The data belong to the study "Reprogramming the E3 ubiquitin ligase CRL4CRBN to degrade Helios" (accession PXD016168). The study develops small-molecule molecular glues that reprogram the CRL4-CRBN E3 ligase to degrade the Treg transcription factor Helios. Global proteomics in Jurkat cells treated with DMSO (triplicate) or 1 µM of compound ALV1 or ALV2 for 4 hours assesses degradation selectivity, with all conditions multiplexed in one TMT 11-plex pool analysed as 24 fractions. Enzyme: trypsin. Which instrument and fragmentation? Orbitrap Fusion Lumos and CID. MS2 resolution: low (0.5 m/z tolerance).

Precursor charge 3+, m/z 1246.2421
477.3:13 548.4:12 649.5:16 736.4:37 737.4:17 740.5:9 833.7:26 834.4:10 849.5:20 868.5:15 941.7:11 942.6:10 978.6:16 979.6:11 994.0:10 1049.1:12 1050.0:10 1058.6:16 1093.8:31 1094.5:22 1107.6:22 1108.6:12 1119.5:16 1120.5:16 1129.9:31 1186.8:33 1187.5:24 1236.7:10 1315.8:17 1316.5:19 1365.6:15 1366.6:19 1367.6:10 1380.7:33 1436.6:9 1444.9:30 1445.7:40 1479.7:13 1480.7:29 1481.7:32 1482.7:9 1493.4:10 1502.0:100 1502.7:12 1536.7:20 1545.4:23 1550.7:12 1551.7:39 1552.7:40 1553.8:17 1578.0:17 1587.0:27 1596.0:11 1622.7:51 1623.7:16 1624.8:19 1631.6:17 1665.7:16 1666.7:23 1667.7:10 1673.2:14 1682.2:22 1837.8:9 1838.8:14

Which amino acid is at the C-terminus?
Lysine (K)

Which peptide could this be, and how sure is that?
(tmt)-TTHEEYESC(cam)LADSFSQAADEEEELSTATK(tmt)
How sure: very high

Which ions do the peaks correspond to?
477.3: y2
548.4: y3
649.5: y4
736.4: y5
737.4: y5 isotope
740.5: b10++
849.5: y6
978.6: y7
979.6: y7 isotope
994.0: b15++
1049.1: b16-H2O++
1094.5: y18++
1107.6: y8
1108.6: y8 isotope
1119.5: b7
1129.9: y19++
1186.8: b19++
1236.7: y9
1315.8: b21++
1365.6: y10
1366.6: b9
1367.6: b9 isotope
1444.9: b23++
1479.7: b10
1480.7: y11
1481.7: y11 isotope
1550.7: b11
1551.7: y12
1552.7: y12 isotope
1622.7: y13
1623.7: y13 isotope
1665.7: b12
1837.8: y15

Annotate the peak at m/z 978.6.
For m/z 978.6, the assignment is y7: the last 7 residues (ELSTATK), charge 1+.